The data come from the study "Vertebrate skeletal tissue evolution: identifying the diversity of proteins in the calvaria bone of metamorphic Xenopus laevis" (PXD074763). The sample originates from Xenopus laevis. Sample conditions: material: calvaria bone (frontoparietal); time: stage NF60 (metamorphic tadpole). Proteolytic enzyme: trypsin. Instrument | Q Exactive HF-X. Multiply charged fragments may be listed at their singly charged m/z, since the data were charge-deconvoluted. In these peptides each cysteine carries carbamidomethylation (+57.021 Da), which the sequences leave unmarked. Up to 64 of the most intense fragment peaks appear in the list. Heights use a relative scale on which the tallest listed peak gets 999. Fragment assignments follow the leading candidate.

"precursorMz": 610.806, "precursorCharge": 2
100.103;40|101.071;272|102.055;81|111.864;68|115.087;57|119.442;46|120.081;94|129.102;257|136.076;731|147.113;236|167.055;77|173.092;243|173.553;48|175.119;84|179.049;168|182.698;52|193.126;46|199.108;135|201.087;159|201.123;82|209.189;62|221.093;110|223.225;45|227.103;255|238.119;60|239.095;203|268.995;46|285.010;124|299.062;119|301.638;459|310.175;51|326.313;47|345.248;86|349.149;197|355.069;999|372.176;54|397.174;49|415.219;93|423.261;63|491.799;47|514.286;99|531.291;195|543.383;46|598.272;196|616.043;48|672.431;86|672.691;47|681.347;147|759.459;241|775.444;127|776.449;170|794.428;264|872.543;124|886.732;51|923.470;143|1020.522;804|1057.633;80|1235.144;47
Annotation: 102.055 is immonium E | 129.102 is y1-H2O | 136.076 is immonium Y | 147.113 is y1 | 173.092 is a2 | 201.087 is b2 | 310.175 is y2 | 372.176 is internal EIE | 423.261 is y3 | 598.272 is internal PEIEE | 681.347 is y5 | 794.428 is y6 | 923.470 is y7 | 1020.522 is y8
Call: AEPEIEEIYK
Confidence: confident
PTMs: none
Elemental formula: C55H85N11O20
Calculated monoisotopic mass: 1219.5972 Da
Backbone bonds with an ion: 7 of 9
Protein's organism: Xenopus laevis
Neutral mass: 1219.597 Da
Residues the ladder does not order: A1-E2